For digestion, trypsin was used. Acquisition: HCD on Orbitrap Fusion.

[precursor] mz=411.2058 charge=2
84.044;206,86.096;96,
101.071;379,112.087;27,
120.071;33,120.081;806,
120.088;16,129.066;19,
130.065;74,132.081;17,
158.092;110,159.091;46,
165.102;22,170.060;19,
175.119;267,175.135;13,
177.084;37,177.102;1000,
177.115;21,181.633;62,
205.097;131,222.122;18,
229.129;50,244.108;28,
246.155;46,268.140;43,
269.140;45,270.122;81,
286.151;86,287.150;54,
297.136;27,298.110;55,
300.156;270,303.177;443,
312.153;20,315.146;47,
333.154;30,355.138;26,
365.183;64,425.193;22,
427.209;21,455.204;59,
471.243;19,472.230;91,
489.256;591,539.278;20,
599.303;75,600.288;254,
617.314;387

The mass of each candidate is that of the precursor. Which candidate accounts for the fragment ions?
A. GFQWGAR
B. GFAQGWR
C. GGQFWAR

GFQWGAR, candidate A.

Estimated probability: 99%
Explained peaks: 177.102 (a(2)); 120.081 (Imm-F); 489.256 (y(4)); 303.177 (y(3)); 617.314 (y(5)); 101.071 (Imm-Q); 175.119 (y(1)); 600.288 (y(5)-NH3); 84.044 (Imm-Q-NH3); 205.097 (b(2)); 158.092 (y(1)-NH3); 472.230 (y(4)-NH3); 286.151 (y(3)-NH3); 229.129 (y(2)-NH3); 315.146 (b(3)-H2O); 246.155 (y(2)); 159.091 (Imm-W); 333.154 (b(3)); 244.108 (internal WG); 112.087 (Imm-R-NH3); 471.243 (y(4)-H2O); 129.066 (internal GA)